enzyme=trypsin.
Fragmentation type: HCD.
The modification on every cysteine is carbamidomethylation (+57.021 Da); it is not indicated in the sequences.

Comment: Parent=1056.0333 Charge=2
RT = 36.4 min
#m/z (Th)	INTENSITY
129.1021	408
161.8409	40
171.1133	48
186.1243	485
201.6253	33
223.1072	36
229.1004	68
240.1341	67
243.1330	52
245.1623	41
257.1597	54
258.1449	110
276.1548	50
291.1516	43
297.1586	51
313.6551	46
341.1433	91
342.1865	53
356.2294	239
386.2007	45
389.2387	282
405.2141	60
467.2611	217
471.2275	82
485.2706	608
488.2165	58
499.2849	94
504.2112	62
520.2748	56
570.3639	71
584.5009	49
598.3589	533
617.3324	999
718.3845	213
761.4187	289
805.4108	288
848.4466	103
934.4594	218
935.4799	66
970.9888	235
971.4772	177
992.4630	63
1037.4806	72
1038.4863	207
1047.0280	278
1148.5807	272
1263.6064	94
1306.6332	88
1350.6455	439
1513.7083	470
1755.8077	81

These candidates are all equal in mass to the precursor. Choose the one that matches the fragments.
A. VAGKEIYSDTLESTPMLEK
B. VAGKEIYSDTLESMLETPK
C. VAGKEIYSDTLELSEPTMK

A, VAGKEIYSDTLESTPMLEK. b and y ions that find a matching peak: 20 for A, 16 for B and 15 for C.

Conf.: 0.99
Peak annotations:
617.3324 → y5
485.2706 → b5
598.3589 → b6
186.1243 → internal GK
1513.7083 → y13
1350.6455 → y12
129.1021 → y1-18
761.4187 → b7
805.4108 → y7
389.2387 → y3
1047.0280 → prec-18^2
1148.5807 → y10
356.2294 → b4
970.9888 → y17^2
934.4594 → y8
467.2611 → b5-18
718.3845 → y6
258.1449 → y2-18
848.4466 → b8
1263.6064 → y11
1306.6332 → b12
471.2275 → internal PMLE
1755.8077 → y15
570.3639 → a6
229.1004 → internal PM
520.2748 → y4
257.1597 → internal AGK
342.1865 → internal PML
243.1330 → internal EI
276.1548 → y2
171.1133 → b2
386.2007 → internal AGKE